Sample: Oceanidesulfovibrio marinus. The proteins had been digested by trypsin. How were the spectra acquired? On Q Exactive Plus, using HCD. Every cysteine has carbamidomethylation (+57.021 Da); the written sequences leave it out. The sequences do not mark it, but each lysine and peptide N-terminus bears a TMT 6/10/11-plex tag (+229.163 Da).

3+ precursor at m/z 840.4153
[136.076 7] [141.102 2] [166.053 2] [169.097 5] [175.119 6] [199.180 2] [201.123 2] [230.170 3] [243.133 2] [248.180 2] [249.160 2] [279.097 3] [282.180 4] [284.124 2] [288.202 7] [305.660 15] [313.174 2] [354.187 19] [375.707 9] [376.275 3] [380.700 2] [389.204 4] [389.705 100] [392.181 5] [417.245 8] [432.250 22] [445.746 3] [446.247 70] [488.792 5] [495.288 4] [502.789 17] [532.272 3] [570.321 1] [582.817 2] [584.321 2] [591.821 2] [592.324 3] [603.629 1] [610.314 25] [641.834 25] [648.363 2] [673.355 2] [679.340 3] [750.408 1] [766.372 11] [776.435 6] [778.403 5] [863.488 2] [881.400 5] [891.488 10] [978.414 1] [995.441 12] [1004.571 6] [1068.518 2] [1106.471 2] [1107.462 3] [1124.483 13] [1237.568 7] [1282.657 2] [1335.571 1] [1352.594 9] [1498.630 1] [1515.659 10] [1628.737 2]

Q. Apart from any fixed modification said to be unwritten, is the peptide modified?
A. The answer is no.

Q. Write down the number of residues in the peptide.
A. Number of residues: 20.

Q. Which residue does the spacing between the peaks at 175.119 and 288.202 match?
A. The gap amounts to 113.083; the matching residue is leucine or isoleucine (L/I) at residue mass 113.084.

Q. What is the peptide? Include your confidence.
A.
  AGHDPALIYDIENDSFDELR (99%)

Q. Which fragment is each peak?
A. 136.076: imm. Y, 141.102: int. PA-CO, 169.097: int. PA, 175.119: y1, 230.170: tag ion, 243.133: int. IE, 279.097: int. YD, 282.180: int. PAL, 284.124: int. DPA, 288.202: y2, 305.660: b4++, 354.187: b5++, 380.700: b6-H2O++, 389.705: b6++, 392.181: int. IYD, 417.245: y3, 446.247: b7++, 495.288: b3, 502.789: b8++, 532.272: y4, 584.321: b9++, 610.314: b4, 641.834: b10++, 673.355: int. PALIYD, 679.340: y5, 750.408: a6, 766.372: y6, 778.403: b6, 863.488: a7, 881.400: y7, 891.488: b7, 978.414: y8-NH3, 995.441: y8, 1004.571: b8, 1106.471: y9-H2O, 1107.462: y9-NH3, 1124.483: y9, 1237.568: y10, 1282.657: b10, 1335.571: y11-NH3, 1352.594: y11, 1498.630: y12-NH3, 1515.659: y12, 1628.737: y13

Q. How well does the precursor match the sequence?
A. The theoretical value, m/z 840.4132, yields a relative error of +2.5 ppm.

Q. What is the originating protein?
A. histidine kinase (E8L03_14565, A0ABX6NKB1), residues 752 to 771; number of other genes with the same peptide: 1.

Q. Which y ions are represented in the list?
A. y1, y2, y3, y4, y5, y6, y7, y8, y9, y10, y11, y12 and y13.

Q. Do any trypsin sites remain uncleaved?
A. There are none.